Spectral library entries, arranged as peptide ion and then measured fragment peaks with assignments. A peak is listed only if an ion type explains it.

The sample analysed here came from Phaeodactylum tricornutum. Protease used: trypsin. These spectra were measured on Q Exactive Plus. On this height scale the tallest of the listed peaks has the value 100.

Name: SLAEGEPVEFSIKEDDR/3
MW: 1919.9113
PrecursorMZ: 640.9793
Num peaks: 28
157.1329 8 int LA-CO
158.0914 5 y1-NH3+
159.0755 5 int EG-CO
169.1326 22 int PV-CO
173.0917 14 int AE-CO
173.1276 100 a2+
175.1181 32 y1+
183.1119 5 b2-H2O+
185.1277 7 int LA
187.0703 8 int EG
197.1276 15 int PV
201.0860 17 int AE
201.1225 47 b2+
229.1172 6 int VE
258.1082 9 int AEG
290.1443 30 y2+
326.1696 13 int EPV
534.2120 7 y4+
569.7682 7 y9++
619.3023 5 y10++
662.3062 14 y5+
667.8298 34 y11++
775.3828 10 y6+
862.4231 18 y7+
1009.4905 22 y8+
1138.5339 19 y9+
1237.6082 6 y10+
1334.6537 18 y11+
Conf.: 0.99

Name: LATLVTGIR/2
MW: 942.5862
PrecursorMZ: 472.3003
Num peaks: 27
72.0811 6 imm. V
74.0603 5 imm. T
86.0966 100 imm. L/I
157.1328 31 a2+
158.0914 2 y1-NH3+
173.0911 3 int AT
175.1182 12 y1+
185.1276 23 b2+
185.1632 2 int LV-CO
187.1431 20 int TL-CO
197.1276 5 int TL-H2O
213.1581 2 int LV
215.1379 10 int TL
268.1641 12 b3-H2O+
286.1745 9 b3+
328.1953 2 y3-NH3+
345.2224 8 y3+
381.2486 2 b4-H2O+
406.7507 6 y8-H2O++
429.2428 3 y4-NH3+
446.2699 28 y4+
545.3378 41 y5+
658.4208 16 y6+
741.4512 2 y7-H2O+
759.4670 26 y7+
812.4907 3 y8-H2O+
830.5035 10 y8+
Conf.: 0.99